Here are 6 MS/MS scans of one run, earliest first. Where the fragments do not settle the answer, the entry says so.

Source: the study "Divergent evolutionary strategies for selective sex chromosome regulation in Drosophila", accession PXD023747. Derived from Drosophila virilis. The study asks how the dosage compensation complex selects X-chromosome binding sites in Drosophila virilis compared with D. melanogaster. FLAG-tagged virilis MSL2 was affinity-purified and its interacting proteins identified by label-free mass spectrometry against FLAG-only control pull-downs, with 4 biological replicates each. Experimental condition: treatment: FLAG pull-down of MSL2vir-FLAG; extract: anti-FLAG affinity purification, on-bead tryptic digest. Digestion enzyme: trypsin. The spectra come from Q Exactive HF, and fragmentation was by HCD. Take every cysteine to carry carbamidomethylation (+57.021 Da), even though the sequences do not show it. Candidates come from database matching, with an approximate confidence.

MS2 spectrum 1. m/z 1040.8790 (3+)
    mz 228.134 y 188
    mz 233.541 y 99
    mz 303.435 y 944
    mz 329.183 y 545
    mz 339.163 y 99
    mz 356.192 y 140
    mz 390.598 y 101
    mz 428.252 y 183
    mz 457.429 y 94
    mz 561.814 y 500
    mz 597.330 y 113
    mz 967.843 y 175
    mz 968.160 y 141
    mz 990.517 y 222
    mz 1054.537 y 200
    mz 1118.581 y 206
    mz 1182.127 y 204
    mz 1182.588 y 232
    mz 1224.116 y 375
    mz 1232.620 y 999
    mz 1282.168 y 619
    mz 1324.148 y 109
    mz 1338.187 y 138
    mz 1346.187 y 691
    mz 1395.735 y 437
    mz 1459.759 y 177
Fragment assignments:
| m/z | ion |
|---|---|
| 228.134 | int VQ |
| 329.183 | b_3+ |
| 356.192 | int QVQ |
| 428.252 | b_4+ |
| 561.814 | y_10++ |
| 597.330 | y_11++ |
| 1224.116 | y_22-NH3++ |
| 1232.620 | y_22++ |
| 1282.168 | y_23++ |
| 1346.187 | y_24++ |
| 1395.735 | y_13+ |
| 1459.759 | y_26++ |
Matches:
1) TVQVQVTQQQAQQQQTTAPAAQQAPQRR with an M+2 precursor, high
Modified residues: none; Formula: C128H216N46O45; Monoisotopic mass: 3117.6028 Da; Backbone bonds with an ion: 8 of 27; Protein's organism: Drosophila virilis

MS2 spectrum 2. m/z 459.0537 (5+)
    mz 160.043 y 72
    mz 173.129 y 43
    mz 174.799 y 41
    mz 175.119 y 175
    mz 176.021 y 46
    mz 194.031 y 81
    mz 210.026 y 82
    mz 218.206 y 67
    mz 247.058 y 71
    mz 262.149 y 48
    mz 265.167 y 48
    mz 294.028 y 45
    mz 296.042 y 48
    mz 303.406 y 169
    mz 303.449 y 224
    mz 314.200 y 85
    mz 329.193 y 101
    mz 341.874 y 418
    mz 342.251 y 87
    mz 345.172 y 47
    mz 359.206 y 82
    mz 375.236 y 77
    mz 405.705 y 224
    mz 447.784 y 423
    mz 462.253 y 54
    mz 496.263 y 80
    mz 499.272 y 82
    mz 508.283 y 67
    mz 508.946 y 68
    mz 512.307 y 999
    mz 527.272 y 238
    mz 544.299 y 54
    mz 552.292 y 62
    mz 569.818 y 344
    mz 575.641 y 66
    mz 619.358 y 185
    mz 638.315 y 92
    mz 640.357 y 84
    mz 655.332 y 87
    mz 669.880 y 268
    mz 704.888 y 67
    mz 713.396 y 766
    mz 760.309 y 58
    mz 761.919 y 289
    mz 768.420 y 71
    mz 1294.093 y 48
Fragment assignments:
| m/z | ion |
|---|---|
| 175.119 | y_1+ |
| 262.149 | y_2+ |
| 341.874 | y_8+++ |
| 375.236 | y_3+ |
| 508.283 | y_13+++ |
| 512.307 | y_8++ |
| 527.272 | b_9++ |
| 569.818 | y_9++ |
| 619.358 | y_10++ |
| 640.357 | b_5+ |
| 669.880 | y_11++ |
| 704.888 | y_12-NH3++ |
| 713.396 | y_12++ |
| 761.919 | y_13++ |
| 768.420 | b_6+ |
Matches:
1) IQRNQQPSTVDLRLEHLSR with an M+1 precursor, very high
Modified residues: none; Formula: C96H164N34O31; Monoisotopic mass: 2289.2302 Da; Backbone bonds with an ion: 10 of 18; Protein's organism: Drosophila virilis

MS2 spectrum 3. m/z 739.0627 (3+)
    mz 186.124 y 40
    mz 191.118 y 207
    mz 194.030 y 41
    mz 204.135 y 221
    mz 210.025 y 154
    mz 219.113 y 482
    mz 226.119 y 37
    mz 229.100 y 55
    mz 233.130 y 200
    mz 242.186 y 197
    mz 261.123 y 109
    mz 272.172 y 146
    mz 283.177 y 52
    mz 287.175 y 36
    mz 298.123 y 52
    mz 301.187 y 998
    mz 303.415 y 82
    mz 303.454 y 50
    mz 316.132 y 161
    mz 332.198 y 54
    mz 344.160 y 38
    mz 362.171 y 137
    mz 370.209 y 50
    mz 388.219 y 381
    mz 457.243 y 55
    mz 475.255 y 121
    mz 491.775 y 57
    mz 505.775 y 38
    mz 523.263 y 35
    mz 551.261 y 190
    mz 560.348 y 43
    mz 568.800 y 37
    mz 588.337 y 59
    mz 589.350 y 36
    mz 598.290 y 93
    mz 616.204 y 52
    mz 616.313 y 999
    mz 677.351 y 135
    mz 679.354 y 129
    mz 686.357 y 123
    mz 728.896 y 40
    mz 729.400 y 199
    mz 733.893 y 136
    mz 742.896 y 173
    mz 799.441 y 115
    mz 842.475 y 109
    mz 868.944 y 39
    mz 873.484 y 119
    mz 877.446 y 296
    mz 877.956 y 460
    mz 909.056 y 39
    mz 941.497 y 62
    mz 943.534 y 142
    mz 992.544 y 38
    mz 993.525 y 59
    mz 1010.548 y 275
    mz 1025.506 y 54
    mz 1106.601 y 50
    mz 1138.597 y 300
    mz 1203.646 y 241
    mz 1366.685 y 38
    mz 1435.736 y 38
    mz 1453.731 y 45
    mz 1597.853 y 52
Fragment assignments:
| m/z | ion |
|---|---|
| 186.124 | y_2-H2O+ |
| 191.118 | a_2+ |
| 204.135 | y_2+ |
| 219.113 | b_2+ |
| 226.119 | int PQ |
| 229.100 | int PM |
| 233.130 | int PY-CO |
| 242.186 | int IK |
| 261.123 | int PY |
| 283.177 | y_3-H2O+ |
| 298.123 | int PMS-H2O |
| 301.187 | y_3+ |
| 316.132 | int PMS |
| 332.198 | b_3+ |
| 344.160 | int PYT-H2O |
| 362.171 | int PYT |
| 370.209 | y_4-H2O+ |
| 388.219 | y_4+ |
| 475.255 | int PYTL |
| 505.775 | b_9++ |
| 551.261 | int PQSTH |
| 588.337 | int PYTLI |
| 616.313 | y_6+ |
| 677.351 | b_12-H2O++ |
| 686.357 | b_12++ |
| 729.400 | y_7+ |
| 733.893 | b_13-H2O++ |
| 742.896 | b_13++ |
| 799.441 | b_14++ |
| 842.475 | y_8+ |
| 868.944 | y_16-NH3++ |
| 873.484 | b_8+ |
| 877.446 | y_16++ |
| 941.497 | y_17++ |
| 943.534 | y_9+ |
| 993.525 | b_9-NH3+ |
| 1010.548 | b_9+ |
| 1106.601 | y_10+ |
| 1203.646 | y_11+ |
Matches:
1) FAIKPQSTHPYTLIPMSPGK with an M+2 precursor, high
Modified residues: none; Formula: C103H161N25O27S; Monoisotopic mass: 2212.1714 Da; Backbone bonds with an ion: 13 of 19; Protein's organism: Drosophila virilis

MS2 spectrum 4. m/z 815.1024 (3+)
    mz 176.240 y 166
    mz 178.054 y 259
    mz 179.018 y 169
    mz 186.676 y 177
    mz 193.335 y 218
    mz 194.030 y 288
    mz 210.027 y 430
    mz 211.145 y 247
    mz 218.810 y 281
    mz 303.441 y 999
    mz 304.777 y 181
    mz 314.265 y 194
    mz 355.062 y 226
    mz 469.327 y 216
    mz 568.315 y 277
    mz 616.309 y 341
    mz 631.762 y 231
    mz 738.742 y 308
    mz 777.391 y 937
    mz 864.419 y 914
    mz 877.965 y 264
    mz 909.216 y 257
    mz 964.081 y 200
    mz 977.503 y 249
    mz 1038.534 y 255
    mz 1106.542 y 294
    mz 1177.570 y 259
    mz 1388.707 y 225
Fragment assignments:
| m/z | ion |
|---|---|
| 616.309 | y_6-NH3+ |
| 777.391 | y_8+ |
| 864.419 | y_9+ |
| 977.503 | y_10+ |
| 1038.534 | b_9-NH3+ |
| 1106.542 | y_11+ |
| 1177.570 | y_12+ |
Matches:
1) QKLKAEDLEPIAELSGSSNLGSR with an M+1 precursor, low

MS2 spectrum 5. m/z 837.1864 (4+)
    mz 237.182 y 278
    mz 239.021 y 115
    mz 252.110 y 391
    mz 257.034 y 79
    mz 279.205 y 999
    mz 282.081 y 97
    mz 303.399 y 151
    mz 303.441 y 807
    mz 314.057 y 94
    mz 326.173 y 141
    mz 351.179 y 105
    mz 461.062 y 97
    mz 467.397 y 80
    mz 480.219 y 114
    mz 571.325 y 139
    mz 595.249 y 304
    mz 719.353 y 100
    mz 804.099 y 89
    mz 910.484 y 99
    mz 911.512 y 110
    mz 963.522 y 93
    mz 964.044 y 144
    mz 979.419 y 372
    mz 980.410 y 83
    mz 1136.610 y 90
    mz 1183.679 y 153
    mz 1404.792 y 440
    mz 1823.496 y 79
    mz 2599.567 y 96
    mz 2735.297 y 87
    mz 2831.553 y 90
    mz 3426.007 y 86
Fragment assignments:
| m/z | ion |
|---|---|
| 252.110 | b_3+ |
| 326.173 | int DPL |
| 351.179 | b_4+ |
| 480.219 | b_5+ |
| 571.325 | y_5+ |
| 595.249 | b_6+ |
| 911.512 | y_17-NH3++ |
| 979.419 | b_10+ |
| 1404.792 | y_13+ |
Matches:
1) GGHVEDPTADPLDISLAHLPATPKPELPAQQK with an M+3 precursor, high
Modified residues: none; Formula: C148H236N40O48; Monoisotopic mass: 3341.7256 Da; Backbone bonds with an ion: 7 of 31

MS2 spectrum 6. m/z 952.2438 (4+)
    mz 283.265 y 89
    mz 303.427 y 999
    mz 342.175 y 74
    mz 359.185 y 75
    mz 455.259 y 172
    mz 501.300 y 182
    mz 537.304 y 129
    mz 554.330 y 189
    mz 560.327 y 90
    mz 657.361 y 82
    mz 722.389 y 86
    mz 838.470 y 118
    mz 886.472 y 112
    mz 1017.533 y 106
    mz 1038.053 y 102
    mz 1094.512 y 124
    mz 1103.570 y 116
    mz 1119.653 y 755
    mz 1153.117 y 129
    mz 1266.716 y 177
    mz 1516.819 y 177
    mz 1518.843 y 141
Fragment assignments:
| m/z | ion |
|---|---|
| 342.175 | b_4+ |
| 455.259 | b_5+ |
| 501.300 | y_4+ |
| 537.304 | b_6-NH3+ |
| 554.330 | b_6+ |
| 560.327 | y_10++ |
| 838.470 | y_7+ |
| 1038.053 | y_18-H2O++ |
| 1103.570 | y_19++ |
| 1119.653 | y_10+ |
| 1153.117 | y_20++ |
| 1266.716 | y_11+ |
| 1516.819 | y_13+ |
Matches:
1) AVGNIVTGSDEQTQVVLNYDALSYFPALLSHPKEK with an M+2 precursor, high
Modified residues: none; Formula: C171H267N43O55; Monoisotopic mass: 3802.9418 Da; Backbone bonds with an ion: 10 of 34; Protein's organism: Drosophila virilis